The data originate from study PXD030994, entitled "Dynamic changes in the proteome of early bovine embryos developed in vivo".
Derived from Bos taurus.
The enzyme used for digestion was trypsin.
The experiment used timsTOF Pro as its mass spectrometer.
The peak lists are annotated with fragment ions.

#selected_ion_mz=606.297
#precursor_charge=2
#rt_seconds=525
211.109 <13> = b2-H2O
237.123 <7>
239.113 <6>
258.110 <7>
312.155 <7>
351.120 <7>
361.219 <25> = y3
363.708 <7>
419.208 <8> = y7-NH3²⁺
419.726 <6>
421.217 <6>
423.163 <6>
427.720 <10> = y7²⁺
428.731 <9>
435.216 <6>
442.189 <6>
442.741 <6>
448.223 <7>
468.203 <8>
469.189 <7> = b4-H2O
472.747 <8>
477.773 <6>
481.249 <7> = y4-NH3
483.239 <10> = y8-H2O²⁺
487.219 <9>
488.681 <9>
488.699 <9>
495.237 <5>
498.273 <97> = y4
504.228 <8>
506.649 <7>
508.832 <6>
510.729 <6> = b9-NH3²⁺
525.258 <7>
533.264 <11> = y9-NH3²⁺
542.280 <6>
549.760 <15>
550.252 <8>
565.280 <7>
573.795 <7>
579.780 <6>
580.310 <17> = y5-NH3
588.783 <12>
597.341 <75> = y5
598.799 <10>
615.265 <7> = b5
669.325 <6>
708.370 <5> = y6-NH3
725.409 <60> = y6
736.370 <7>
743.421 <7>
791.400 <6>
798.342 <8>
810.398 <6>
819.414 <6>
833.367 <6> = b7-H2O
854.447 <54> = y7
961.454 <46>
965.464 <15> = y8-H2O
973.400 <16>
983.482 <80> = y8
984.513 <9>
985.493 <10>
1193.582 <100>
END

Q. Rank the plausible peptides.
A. EVEEQVHSVR (confidence 90%)

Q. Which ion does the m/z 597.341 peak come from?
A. The identity of the m/z 597.341 peak is y5: the last 5 residues (VHSVR), charge 1+.

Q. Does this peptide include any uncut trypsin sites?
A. None.

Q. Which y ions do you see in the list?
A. y3, y4, y5, y6, y7 and y8.